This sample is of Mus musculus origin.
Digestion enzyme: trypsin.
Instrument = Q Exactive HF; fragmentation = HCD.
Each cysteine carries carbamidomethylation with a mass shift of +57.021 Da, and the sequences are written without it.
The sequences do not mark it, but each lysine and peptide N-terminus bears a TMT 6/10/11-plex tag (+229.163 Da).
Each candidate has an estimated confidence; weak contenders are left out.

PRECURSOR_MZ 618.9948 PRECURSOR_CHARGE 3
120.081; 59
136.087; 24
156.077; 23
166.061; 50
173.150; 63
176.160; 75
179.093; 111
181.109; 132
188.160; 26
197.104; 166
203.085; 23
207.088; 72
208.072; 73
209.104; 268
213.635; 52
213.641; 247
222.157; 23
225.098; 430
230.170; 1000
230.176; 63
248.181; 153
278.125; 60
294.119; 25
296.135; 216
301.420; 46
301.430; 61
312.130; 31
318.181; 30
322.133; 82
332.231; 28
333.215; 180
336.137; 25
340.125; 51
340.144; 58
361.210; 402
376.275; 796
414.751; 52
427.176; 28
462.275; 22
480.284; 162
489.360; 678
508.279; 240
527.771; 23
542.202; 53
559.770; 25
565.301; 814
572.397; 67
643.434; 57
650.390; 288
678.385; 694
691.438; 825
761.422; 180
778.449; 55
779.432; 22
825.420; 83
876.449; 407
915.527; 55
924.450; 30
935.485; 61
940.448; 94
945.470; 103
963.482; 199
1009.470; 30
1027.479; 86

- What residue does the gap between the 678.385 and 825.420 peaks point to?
  Spacing 147.035 -> methionine (M) with oxidation, residue mass 147.035.

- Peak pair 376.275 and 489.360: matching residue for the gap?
  Difference 113.085, in line with leucine or isoleucine (L/I) (residue mass 113.084).

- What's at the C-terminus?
  K, lysine.

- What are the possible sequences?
  MFGLM[Oxidation]N[Deamidated]SHAMLK
Confidence in the match: high

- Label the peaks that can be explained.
  Imm-F 120.081 | int HA-CO 181.109 | int SH-CO 197.104 | int AM 203.085 | int SH-H2O 207.088 | int HA 209.104 | int SH 225.098 | whole tag 230.170 | int SHA-H2O 278.125 | int SHA 296.135 | int FGL 318.181 | a1 333.215 | int N[Deamidated]SH 340.125 | int HAM 340.144 | b1 361.210 | y1 376.275 | y5(2+) 414.751 | int SHAM 427.176 | a2 480.284 | y2 489.360 | b2 508.279 | b3 565.301 | a4 650.390 | b4 678.385 | y4 691.438 | b5-CH4SO 761.422 | b5 825.420 | b6-CH4SO 876.449 | y6 915.527 | b6 940.448 | b7-CH4SO 963.482 | b7-H2O 1009.470 | b7 1027.479

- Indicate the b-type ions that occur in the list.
  b1, b2, b3, b4, b5, b6 and b7.